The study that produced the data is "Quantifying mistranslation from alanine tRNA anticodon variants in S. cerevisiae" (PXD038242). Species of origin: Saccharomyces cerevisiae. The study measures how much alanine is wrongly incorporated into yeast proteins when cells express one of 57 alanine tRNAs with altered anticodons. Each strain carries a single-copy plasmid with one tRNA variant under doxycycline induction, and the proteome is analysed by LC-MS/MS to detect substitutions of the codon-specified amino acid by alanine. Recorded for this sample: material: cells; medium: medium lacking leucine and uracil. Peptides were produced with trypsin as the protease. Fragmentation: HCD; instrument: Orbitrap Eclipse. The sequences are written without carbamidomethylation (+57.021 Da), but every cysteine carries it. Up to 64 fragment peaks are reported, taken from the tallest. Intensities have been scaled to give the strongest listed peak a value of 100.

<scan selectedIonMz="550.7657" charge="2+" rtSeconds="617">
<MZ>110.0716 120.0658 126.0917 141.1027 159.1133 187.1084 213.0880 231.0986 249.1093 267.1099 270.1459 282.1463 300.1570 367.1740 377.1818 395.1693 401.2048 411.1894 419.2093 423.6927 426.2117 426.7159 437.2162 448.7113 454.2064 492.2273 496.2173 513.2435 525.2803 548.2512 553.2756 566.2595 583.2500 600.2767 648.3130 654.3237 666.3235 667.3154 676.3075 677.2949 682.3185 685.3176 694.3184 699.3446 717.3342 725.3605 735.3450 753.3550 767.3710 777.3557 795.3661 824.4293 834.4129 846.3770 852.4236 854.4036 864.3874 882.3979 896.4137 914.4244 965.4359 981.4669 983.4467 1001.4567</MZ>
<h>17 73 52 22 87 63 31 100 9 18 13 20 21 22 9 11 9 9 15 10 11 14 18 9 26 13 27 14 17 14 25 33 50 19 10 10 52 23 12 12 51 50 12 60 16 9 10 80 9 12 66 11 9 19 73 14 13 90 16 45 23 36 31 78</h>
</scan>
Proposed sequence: VSTQHEK[Acetyl]ET - secure, 99%
Molecular formula: C45H73N13O19
Intensity explained: 63%
Cleavages seen: 7 of 8
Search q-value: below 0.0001
Assigned peaks:
Imm-H: 110.0716
y1: 120.0658
Imm-K(ac)-NH3: 126.0917
a2: 159.1133
b2: 187.1084
y2-H2O: 231.0986
y2: 249.1093
int. HE: 267.1099
b3-H2O: 270.1459
int. EK[Acetyl]-H2O: 282.1463
int. EK[Acetyl]: 300.1570
int. TQH: 367.1740
int. QHE: 395.1693
y3-H2O: 401.2048
b7++: 426.7159
int. HEK[Acetyl]: 437.2162
y7-H2O++: 448.7113
int. STQH: 454.2064
y8-H2O++: 492.2273
int. TQHE: 496.2173
a5: 525.2803
b5: 553.2756
int. HEK[Acetyl]E: 566.2595
a6: 654.3237
b6: 682.3185
y5: 685.3176
y6-H2O: 795.3661
a7: 824.4293
b7-H2O: 834.4129
b7: 852.4236
y7-H2O: 896.4137
y7: 914.4244
b8: 981.4669
y8-H2O: 983.4467
y8: 1001.4567